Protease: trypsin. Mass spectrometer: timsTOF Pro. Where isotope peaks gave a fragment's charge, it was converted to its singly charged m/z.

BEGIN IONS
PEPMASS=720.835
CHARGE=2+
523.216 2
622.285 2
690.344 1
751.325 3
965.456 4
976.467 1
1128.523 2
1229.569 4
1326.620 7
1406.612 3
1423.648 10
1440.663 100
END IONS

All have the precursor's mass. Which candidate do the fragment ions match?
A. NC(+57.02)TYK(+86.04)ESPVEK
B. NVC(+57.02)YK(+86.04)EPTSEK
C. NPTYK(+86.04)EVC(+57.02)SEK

C. b and y ions that find a matching peak: 1 for A, 2 for B and 8 for C.

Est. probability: 0.90
Interpreted peaks: 523.216 y4+ | 622.285 y5+ | 690.344 b5+ | 751.325 y6+ | 965.456 y7+ | 1128.523 y8+ | 1229.569 y9+ | 1326.620 y10+ | 1440.663 p+